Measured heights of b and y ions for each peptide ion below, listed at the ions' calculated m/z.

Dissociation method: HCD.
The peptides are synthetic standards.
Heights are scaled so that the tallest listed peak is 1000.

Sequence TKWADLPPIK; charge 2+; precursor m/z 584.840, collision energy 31
147.113 : 100 [y1], 230.150 : 450 [b2], 260.197 : 20 [y2], 357.250 : 90 [y3], 406.719 : 50 [b7++],
416.229 : 180 [b3], 454.302 : 850 [y4], 470.269 : 20 [y8++], 487.266 : 40 [b4], 534.316 : 120 [y9++],
567.386 : 360 [y5], 602.293 : 60 [b5], 682.413 : 140 [y6], 715.377 : 90 [b6], 753.451 : 390 [y7],
812.430 : 20 [b7], 909.483 : 10 [b8], 939.530 : 1000 [y8], 1022.567 : 30 [b9]

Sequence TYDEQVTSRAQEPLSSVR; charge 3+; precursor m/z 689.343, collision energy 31
175.119 : 60 [y1], 265.118 : 140 [b2], 329.698 : 50 [y6++], 380.145 : 110 [b3], 448.251 : 40 [y4],
509.188 : 40 [b4], 540.751 : 10 [b9++], 561.336 : 20 [y5], 571.817 : 30 [y10++], 615.333 : 70 [y11++],
637.246 : 20 [b5], 658.388 : 240 [y6], 665.857 : 400 [y12++], 715.392 : 340 [y13++], 736.315 : 40 [b6],
779.421 : 350 [y14++], 787.431 : 50 [y7], 843.942 : 280 [y15++], 901.456 : 1000 [y16++], 915.489 : 20 [y8],
946.455 : 20 [b17++], 982.987 : 50 [y17++], 986.527 : 30 [y9]

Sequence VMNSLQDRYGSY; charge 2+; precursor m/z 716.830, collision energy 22
182.081 : 227 [y1], 231.116 : 432 [b2], 269.113 : 273 [y2], 326.135 : 182 [y3], 345.159 : 250 [b3],
432.191 : 182 [b4], 489.198 : 159 [y4], 545.275 : 227 [b5], 582.777 : 91 [b10++], 601.775 : 500 [y10++],
626.293 : 432 [b11++], 645.299 : 182 [y5], 667.296 : 295 [y11++], 673.334 : 114 [b6], 760.326 : 477 [y6],
788.361 : 68 [b7], 888.385 : 1000 [y7], 944.462 : 227 [b8], 1001.469 : 364 [y8], 1088.501 : 455 [y9],
1107.525 : 273 [b9], 1164.547 : 227 [b10], 1202.544 : 909 [y10], 1251.579 : 114 [b11], 1333.584 : 68 [y11]

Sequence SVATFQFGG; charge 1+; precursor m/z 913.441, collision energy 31
133.061 : 541 [y2], 187.108 : 885 [b2], 258.145 : 721 [b3], 280.129 : 344 [y3], 359.193 : 1000 [b4],
408.188 : 508 [y4], 506.261 : 377 [b5], 555.256 : 148 [y5], 634.320 : 213 [b6], 656.304 : 49 [y6],
727.341 : 49 [y7], 781.388 : 180 [b7]

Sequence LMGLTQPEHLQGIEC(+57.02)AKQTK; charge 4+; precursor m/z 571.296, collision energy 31
147.113 : 30 [y1], 245.132 : 130 [b2], 248.160 : 30 [y2], 302.153 : 150 [b3], 368.195 : 20 [y6++],
376.219 : 40 [y3], 415.237 : 10 [b4], 432.716 : 30 [y7++], 471.582 : 20 [y12+++], 504.314 : 40 [y4],
517.769 : 20 [y9++], 546.947 : 100 [y14+++], 575.351 : 30 [y5], 623.316 : 60 [y16+++], 638.340 : 30 [y11++],
661.011 : 10 [y17+++], 680.018 : 70 [y18+++], 706.869 : 160 [y12++], 723.698 : 20 [y19+++], 735.382 : 90 [y6],
771.391 : 40 [y13++], 819.917 : 1000 [y14++], 864.424 : 110 [y7], 883.946 : 30 [y15++], 934.470 : 180 [y16++],
977.508 : 20 [y8], 991.012 : 10 [y17++], 1019.523 : 50 [y18++], 1034.530 : 110 [y9], 1162.589 : 40 [y10],
1275.673 : 40 [y11]

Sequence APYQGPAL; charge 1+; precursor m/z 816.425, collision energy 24
169.097 : 80 [b2], 300.192 : 180 [y3], 332.160 : 80 [b3], 357.213 : 280 [y4], 460.219 : 1000 [b4],
485.272 : 550 [y5], 517.241 : 880 [b5], 614.293 : 80 [b6], 648.335 : 340 [y6], 685.330 : 500 [b7],
745.388 : 270 [y7]

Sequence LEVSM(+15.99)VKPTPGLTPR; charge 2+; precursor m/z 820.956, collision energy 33
175.119 : 20 [y1], 243.134 : 230 [b2], 272.172 : 50 [y2], 342.202 : 80 [b3], 373.219 : 30 [y3],
429.234 : 40 [b4], 483.790 : 50 [y9++], 576.270 : 90 [b5], 606.842 : 40 [y11++], 640.378 : 140 [y6],
650.358 : 110 [y12++], 675.338 : 40 [b6], 699.892 : 120 [y13++], 741.425 : 30 [y7], 803.433 : 30 [b7],
838.478 : 1000 [y8], 966.573 : 310 [y9], 1001.534 : 10 [b9], 1065.641 : 140 [y10], 1299.709 : 30 [y12]

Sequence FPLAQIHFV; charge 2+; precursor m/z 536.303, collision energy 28
245.128 : 190 [b2], 265.155 : 140 [y2], 358.213 : 60 [b3], 402.214 : 150 [y3], 404.229 : 300 [b7++],
414.242 : 20 [y7++], 429.250 : 40 [b4], 462.769 : 1000 [y8++], 477.763 : 80 [b8++], 515.298 : 60 [y4],
557.308 : 30 [b5], 643.356 : 80 [y5], 670.392 : 60 [b6], 714.393 : 330 [y6], 807.451 : 130 [b7],
827.477 : 340 [y7], 924.530 : 110 [y8]

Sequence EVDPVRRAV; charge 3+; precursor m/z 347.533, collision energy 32
118.086 : 10 [y1], 251.166 : 20 [y4++], 300.701 : 40 [y5++], 345.224 : 20 [y3], 348.687 : 20 [b6++],
349.227 : 1000 [y6++], 406.741 : 180 [y7++], 456.275 : 20 [y8++]

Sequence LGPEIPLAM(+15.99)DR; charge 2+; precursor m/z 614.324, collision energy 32
175.119 : 40 [y1], 268.166 : 20 [b3], 359.681 : 40 [y6++], 397.208 : 170 [b4], 416.223 : 20 [y7++],
508.218 : 20 [y4], 510.292 : 40 [b5], 529.271 : 60 [y9++], 621.302 : 30 [y5], 718.355 : 1000 [y6],
831.439 : 90 [y7], 960.482 : 40 [y8], 1057.535 : 10 [y9], 1114.556 : 20 [y10]

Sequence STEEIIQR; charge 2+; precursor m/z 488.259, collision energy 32
175.119 : 310 [y1], 189.087 : 270 [b2], 265.176 : 20 [y4++], 303.178 : 300 [y2], 318.130 : 50 [b3],
416.262 : 610 [y3], 447.172 : 80 [b4], 529.346 : 590 [y4], 560.256 : 20 [b5], 658.388 : 790 [y5],
787.431 : 1000 [y6], 888.479 : 30 [y7]